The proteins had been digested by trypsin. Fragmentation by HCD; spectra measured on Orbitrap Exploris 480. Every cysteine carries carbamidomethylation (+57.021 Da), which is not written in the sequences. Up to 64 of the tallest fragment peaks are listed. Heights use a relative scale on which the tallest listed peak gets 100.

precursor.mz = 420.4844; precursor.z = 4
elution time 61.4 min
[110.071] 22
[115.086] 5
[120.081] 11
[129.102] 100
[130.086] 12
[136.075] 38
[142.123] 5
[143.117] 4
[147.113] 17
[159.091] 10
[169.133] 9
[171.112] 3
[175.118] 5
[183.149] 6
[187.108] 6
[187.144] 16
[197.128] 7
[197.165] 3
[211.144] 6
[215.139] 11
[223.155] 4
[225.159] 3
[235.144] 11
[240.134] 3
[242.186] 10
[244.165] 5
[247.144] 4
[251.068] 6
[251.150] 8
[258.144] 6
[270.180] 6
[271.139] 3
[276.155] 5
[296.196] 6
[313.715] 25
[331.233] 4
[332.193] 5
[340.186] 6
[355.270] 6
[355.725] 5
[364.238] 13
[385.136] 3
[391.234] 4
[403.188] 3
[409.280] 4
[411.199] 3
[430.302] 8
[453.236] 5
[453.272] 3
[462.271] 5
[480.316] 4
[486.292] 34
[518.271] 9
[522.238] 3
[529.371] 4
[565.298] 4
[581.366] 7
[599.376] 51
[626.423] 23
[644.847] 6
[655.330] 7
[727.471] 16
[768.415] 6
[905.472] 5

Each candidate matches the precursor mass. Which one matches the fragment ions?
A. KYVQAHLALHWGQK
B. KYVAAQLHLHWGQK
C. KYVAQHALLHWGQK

Answer: B
Counting the matched b and y ions gives 7 for A, 10 for B and 8 for C.

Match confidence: 0.99
Fragment annotation:
y1-H2O	129.102
imm Y	136.075
imm H	110.071
y1	147.113
y1-NH3	130.086
imm W	159.091
y4	518.271
y5	655.330
y6	768.415
y11 2+	644.847
y2-NH3	258.144
y3	332.193
b4	462.271
y7	905.472
y7 2+	453.236
b3	391.234
y9-NH3 2+	565.298
int(AAQ)	271.139